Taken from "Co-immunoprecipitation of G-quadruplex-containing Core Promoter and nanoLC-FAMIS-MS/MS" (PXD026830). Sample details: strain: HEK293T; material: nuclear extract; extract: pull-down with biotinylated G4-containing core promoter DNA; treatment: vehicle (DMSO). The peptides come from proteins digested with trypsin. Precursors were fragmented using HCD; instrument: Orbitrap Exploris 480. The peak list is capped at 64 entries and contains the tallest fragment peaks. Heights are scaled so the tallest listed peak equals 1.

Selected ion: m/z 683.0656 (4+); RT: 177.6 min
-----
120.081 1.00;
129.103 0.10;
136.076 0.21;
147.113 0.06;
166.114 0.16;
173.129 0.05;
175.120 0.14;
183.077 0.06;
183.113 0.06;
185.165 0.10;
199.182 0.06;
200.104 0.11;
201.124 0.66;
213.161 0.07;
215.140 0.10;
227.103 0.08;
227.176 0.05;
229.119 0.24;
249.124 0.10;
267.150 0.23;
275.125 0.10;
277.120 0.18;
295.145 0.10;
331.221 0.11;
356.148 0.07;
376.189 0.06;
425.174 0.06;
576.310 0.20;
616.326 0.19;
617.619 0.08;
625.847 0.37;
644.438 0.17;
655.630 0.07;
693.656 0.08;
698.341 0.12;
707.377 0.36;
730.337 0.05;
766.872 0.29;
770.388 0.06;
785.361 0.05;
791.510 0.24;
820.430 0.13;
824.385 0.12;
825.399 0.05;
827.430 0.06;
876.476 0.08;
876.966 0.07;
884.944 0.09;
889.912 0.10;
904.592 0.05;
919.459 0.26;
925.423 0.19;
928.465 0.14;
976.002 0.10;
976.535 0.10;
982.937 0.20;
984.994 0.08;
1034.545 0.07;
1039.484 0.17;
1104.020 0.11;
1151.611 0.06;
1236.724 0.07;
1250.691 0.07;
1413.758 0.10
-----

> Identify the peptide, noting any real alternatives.
DLFFELDAMDHLESFIAEC(cam)DRR
ID confidence: near certain

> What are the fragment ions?
120.081 -> imm. F | 201.124 -> a2+ | 766.872 -> y12++ | 229.119 -> b2+ | 267.150 -> FF-CO internal | 982.937 -> y16++ | 925.423 -> y15++ | 277.120 -> FE internal | 1039.484 -> y17++ | 166.114 -> y2++ | 175.120 -> y1+ | 698.341 -> y11++ | 824.385 -> y13++ | 331.221 -> y2+ | 889.912 -> y14++ | 249.124 -> FE-CO internal | 295.145 -> FF internal | 655.630 -> y16+++ | 376.189 -> b3+ | 785.361 -> y19+++

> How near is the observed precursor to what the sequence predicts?
The mass error is +2.6 ppm, as the calculated m/z is 683.0638.

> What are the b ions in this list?
b2 and b3.

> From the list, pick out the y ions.
y1, y2, y11, y12, y13, y14, y15, y16, y17 and y19.

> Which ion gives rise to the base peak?
m/z 120.081 is identified as imm. F, representing the immonium ion of phenylalanine.